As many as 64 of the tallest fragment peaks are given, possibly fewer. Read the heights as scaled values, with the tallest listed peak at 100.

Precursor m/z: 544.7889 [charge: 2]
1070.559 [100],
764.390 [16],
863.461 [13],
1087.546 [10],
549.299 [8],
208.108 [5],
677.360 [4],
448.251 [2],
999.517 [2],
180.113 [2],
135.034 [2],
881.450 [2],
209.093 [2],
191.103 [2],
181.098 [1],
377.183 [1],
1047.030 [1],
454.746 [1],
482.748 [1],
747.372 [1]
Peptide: QPVSQTRTTA [high, 99%]
Modified residues: none
Precursor error: +1.0 ppm
Precursor neutral mass: 1087.563 Da
Marked peaks:
- y(2), 191.103
- b(2)-H2O, 208.108
- b(2)-NH3, 209.093
- y(4), 448.251
- y(5), 549.299
- y(6), 677.360
- y(7)-NH3, 747.372
- y(7), 764.390
- y(8), 863.461
- b(8)-NH3, 881.450
- b(9), 999.517

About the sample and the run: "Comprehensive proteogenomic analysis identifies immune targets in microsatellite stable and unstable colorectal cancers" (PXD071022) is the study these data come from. The sample was taken from Homo sapiens. A protease was not used on the sample before the peptides were measured. Run on Orbitrap Ascend.